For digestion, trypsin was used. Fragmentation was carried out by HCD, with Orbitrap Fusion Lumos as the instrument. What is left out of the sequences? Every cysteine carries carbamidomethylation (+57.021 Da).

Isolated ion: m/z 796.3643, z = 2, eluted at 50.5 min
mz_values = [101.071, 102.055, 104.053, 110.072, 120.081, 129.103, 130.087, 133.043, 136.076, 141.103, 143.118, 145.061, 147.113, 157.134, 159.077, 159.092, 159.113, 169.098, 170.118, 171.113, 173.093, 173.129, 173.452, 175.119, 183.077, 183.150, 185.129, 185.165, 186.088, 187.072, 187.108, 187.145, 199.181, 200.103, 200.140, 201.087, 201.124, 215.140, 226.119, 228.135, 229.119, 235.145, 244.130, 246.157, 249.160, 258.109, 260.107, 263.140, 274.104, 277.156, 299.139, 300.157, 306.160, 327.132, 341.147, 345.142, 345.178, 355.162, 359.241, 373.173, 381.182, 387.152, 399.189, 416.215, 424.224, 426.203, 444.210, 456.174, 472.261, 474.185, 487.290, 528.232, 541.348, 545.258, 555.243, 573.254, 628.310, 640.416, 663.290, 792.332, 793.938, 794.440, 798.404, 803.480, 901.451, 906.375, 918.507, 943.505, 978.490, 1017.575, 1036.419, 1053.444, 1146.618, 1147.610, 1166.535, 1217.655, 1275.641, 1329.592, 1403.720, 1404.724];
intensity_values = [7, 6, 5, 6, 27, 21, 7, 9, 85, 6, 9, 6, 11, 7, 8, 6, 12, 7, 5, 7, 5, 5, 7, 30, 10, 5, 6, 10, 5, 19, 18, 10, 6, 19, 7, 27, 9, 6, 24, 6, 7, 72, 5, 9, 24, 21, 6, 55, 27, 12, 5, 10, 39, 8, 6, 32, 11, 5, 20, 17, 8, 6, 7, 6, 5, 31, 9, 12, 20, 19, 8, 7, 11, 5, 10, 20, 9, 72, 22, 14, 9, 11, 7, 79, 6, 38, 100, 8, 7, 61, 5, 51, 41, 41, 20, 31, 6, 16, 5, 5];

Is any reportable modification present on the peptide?
No modification to report.

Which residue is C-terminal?
Arginine, R.

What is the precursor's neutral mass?
Take the m/z, subtract 1.00728, multiply what remains by 2, and you get 1590.714 Da.

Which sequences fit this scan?
1. YVYLFNEGNADMR, probability 0.99

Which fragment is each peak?
imm(E) (102.055), imm(M) (104.053), imm(F) (120.081), imm(Y) (136.076), y1 (175.119), a2 (235.145), b2 (263.140), y2 (306.160), internal YLF (424.224), b3 (426.203), y6 (663.290), y7 (792.332), y8 (906.375), y9-NH3 (1036.419), y9 (1053.444), y10 (1166.535), y11 (1329.592)

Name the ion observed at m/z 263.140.
m/z 263.140, ion b2, the first 2 residues (YV), charge 1+.

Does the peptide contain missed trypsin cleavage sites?
No, none.

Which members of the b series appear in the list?
b2 and b3.